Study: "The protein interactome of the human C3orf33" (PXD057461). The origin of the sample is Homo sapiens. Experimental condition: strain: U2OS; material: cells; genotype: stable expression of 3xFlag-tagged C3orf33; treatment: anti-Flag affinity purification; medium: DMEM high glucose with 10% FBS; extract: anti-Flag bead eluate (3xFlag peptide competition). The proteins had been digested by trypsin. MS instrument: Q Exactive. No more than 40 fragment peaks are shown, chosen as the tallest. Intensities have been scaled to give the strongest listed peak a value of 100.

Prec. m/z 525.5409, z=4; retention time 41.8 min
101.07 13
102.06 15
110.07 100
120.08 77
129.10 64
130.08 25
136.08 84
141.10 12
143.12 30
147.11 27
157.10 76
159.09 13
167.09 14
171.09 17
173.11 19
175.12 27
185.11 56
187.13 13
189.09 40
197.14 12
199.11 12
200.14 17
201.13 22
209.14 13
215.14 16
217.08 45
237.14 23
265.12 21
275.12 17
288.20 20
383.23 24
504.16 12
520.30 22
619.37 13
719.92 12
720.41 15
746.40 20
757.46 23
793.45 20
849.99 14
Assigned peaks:
m/z 147.11: y1
m/z 520.30: y4
m/z 619.37: y5
m/z 719.92: y12++
m/z 793.45: y13++
m/z 849.99: y14++
m/z 101.07: imm Q
m/z 102.06: imm E
m/z 110.07: imm H
m/z 120.08: imm F
m/z 720.41: y12++ isotope
Match: SPSELFAQH[+57.0215]IVTIVHHVK - 35%
Precursor neutral mass: 2098.134 Da